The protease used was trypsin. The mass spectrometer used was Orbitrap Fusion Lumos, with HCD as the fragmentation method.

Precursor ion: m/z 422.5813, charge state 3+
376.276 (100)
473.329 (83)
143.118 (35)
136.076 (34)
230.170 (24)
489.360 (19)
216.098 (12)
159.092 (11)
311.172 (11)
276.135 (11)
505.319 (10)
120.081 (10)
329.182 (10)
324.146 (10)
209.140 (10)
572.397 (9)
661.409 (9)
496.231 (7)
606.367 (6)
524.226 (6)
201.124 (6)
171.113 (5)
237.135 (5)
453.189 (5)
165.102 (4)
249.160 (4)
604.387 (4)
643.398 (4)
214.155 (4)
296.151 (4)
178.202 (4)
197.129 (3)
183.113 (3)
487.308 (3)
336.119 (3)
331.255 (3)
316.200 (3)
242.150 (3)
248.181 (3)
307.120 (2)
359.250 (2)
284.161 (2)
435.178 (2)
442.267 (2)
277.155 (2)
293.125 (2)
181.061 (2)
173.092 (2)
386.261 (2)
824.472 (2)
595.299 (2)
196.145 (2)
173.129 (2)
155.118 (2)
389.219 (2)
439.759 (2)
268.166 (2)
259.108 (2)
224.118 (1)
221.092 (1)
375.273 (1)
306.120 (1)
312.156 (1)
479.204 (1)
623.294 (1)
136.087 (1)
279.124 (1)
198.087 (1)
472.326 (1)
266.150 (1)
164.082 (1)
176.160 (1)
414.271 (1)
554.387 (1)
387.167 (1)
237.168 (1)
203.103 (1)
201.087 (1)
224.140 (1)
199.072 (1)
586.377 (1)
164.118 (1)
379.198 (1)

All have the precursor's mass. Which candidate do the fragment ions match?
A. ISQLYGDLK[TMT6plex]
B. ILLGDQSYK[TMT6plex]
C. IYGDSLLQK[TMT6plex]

A

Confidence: 99%
Ions assigned:
136.08	imm(Y)
173.13	a2
183.11	b2-H2O
201.12	b2
230.17	intact tag
311.17	b3-H2O
312.16	b3-NH3
329.18	b3
336.12	internal YGD
359.25	y1-NH3
376.28	y1
414.27	a4
442.27	b4
489.36	y2
586.38	y3-H2O
604.39	y3
643.40	y4-H2O
661.41	y4
824.47	y5